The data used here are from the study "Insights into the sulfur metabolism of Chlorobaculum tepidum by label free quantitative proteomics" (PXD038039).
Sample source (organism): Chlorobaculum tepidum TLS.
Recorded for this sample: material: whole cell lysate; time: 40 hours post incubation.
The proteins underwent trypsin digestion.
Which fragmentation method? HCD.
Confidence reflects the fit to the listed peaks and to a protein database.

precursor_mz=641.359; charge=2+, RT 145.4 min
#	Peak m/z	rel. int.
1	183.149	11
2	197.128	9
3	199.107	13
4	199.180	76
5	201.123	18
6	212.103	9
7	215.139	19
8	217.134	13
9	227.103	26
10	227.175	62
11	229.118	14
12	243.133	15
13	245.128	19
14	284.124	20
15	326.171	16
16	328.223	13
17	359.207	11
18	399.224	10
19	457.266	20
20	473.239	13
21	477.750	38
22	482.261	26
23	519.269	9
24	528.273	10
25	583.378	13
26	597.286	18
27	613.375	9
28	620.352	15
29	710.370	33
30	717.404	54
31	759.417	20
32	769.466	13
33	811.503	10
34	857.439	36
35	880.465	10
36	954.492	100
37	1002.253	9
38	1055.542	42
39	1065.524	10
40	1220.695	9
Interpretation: ILTPFIDSTFK, almost certain
Molecular formula: C62H96N12O17 | Share of listed intensity explained: 65% | Bond coverage: 6 of 10 | Species: Chlorobaculum tepidum | Measured neutral mass: 1280.703 Da | Order not shown by the fragments: S8-K11
Fragment assignments: y4 (482.261) | y5 (597.286) | y6 (710.370) | y7 (857.439) | y8 (954.492) | y8^2 (477.750) | y9 (1055.542) | y9^2 (528.273) | b2 (227.175) | b3 (328.223) | y9-H2O^2 (519.269) | a2 (199.180) | internal LT-H2O (197.128) | internal TP (199.107) | internal ID-CO (201.123) | internal LT (215.139) | internal PF-CO (217.134) | internal ID (229.118) | internal PF (245.128) | internal PFID (473.239)